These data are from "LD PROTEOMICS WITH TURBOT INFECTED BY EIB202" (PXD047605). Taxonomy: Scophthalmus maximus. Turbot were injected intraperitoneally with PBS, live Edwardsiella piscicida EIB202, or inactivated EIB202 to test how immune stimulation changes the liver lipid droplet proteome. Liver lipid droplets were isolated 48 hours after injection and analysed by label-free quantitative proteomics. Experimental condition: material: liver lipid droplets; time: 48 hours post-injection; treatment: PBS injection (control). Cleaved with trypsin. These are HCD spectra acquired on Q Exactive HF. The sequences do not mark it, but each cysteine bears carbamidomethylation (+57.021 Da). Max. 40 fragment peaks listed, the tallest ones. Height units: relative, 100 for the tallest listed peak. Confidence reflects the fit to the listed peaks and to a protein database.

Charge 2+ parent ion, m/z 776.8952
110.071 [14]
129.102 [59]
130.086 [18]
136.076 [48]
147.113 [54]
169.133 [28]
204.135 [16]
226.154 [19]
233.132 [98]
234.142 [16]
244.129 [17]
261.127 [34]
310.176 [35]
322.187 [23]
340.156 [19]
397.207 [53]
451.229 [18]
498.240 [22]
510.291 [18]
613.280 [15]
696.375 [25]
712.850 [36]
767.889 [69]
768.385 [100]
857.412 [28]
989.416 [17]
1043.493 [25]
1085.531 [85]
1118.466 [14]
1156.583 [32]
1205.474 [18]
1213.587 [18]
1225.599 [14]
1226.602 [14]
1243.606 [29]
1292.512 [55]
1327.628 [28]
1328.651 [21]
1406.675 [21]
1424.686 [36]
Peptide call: KPNQPYEWLSYK
Probability correct: 99%
Other contenders: none
Calculated mass: 1551.7722 Da
Precursor error: +2.4 ppm
Explained intensity: 69%
Cleavages seen: 9 of 11
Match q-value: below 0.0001
Fragment ions:
110.071 [14] none
129.102 [59] y1-H2O+
130.086 [18] y1-NH3+
136.076 [48] Imm-Y
147.113 [54] y1+
169.133 [28] none
204.135 [16] none
226.154 [19] b2+
233.132 [98] none
234.142 [16] none
244.129 [17] none
261.127 [34] none
310.176 [35] y2+
322.187 [23] b3-H2O+
340.156 [19] none
397.207 [53] y3+
451.229 [18] b4-NH3+
498.240 [22] none
510.291 [18] y4+
613.280 [15] none
696.375 [25] y5+
712.850 [36] y11++
767.889 [69] prec-H2O++
768.385 [100] prec-NH3++
857.412 [28] b7+
989.416 [17] none
1043.493 [25] b8+
1085.531 [85] y8+
1118.466 [14] none
1156.583 [32] b9+
1205.474 [18] none
1213.587 [18] y9+
1225.599 [14] b10-H2O+
1226.602 [14] b10-NH3+
1243.606 [29] b10+
1292.512 [55] none
1327.628 [28] y10+
1328.651 [21] none
1406.675 [21] b11+
1424.686 [36] y11+